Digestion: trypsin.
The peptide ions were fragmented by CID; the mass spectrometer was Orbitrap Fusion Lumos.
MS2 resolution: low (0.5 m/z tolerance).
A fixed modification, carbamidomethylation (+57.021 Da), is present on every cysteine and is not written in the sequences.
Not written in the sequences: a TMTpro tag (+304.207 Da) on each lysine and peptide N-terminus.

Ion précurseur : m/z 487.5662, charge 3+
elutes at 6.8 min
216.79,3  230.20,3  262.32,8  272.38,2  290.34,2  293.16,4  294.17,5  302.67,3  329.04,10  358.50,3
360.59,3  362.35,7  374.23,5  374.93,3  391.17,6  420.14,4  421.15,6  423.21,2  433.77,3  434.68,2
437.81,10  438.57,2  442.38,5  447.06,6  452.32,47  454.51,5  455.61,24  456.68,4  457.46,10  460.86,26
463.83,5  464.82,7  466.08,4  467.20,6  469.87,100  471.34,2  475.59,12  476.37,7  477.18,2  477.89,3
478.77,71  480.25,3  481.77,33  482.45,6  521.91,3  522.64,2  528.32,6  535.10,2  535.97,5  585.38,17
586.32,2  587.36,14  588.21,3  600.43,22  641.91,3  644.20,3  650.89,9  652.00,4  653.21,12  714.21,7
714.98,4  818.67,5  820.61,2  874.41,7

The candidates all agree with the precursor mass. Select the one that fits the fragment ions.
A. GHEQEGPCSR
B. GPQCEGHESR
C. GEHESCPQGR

Candidate B, GPQCEGHESR. b and y ions matched in the spectrum: 6 for A, 13 for B and 5 for C.

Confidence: 0.99
Matched peaks: 262.32 y2; 391.17 y3; 528.32 y4; 585.38 y5; 293.16 y5++; 874.41 y7; 437.81 y7++; 362.35 b1; 587.36 b3; 600.43 b8++; 481.77 prec-H2O+++; 586.32 y5 13C; 588.21 b3 13C